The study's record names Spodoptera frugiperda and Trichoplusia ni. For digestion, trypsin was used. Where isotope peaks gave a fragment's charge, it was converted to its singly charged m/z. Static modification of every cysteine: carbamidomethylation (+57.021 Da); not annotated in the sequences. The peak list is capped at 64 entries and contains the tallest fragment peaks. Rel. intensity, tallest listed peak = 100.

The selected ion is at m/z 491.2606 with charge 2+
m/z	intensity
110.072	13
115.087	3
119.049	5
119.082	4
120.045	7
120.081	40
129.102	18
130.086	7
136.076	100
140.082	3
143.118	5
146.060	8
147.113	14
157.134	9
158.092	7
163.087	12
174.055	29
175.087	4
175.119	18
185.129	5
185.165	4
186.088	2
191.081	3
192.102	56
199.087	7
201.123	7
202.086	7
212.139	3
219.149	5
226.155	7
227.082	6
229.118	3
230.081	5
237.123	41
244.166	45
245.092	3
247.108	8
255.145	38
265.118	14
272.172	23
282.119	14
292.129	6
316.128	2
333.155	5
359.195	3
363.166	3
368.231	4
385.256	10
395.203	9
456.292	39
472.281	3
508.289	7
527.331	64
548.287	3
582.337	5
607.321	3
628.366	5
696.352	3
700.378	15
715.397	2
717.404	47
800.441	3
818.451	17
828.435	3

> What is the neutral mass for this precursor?
By the relation M = (m/z − 1.00728) × 2, M is 980.507 Da.

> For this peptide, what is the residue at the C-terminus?
Arginine, symbol R.

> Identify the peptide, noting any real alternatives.
* YTW[+3.9949]AALPR: 0.90

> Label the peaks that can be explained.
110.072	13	n/a
115.087	3	n/a
119.049	5	n/a
119.082	4	n/a
120.045	7	n/a
120.081	40	n/a
129.102	18	n/a
130.086	7	n/a
136.076	100	Y immonium
140.082	3	n/a
143.118	5	n/a
146.060	8	n/a
147.113	14	n/a
157.134	9	internal AL-CO
158.092	7	y1-NH3
163.087	12	n/a
174.055	29	n/a
175.087	4	n/a
175.119	18	y1
185.129	5	internal AL
185.165	4	n/a
186.088	2	n/a
191.081	3	n/a
192.102	56	n/a
199.087	7	n/a
201.123	7	n/a
202.086	7	n/a
212.139	3	n/a
219.149	5	n/a
226.155	7	n/a
227.082	6	n/a
229.118	3	n/a
230.081	5	n/a
237.123	41	a2
244.166	45	n/a
245.092	3	n/a
247.108	8	b2-H2O
255.145	38	y2-NH3
265.118	14	b2
272.172	23	y2
282.119	14	n/a
292.129	6	internal TW[+3.9949]
316.128	2	n/a
333.155	5	internal W[+3.9949]AA
359.195	3	n/a
363.166	3	internal TW[+3.9949]A
368.231	4	y3-NH3
385.256	10	y3
395.203	9	n/a
456.292	39	y4
472.281	3	n/a
508.289	7	n/a
527.331	64	y5
548.287	3	n/a
582.337	5	n/a
607.321	3	n/a
628.366	5	n/a
696.352	3	n/a
700.378	15	y6-NH3
715.397	2	n/a
717.404	47	y6
800.441	3	y7-H2O
818.451	17	y7
828.435	3	n/a

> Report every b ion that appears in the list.
b2.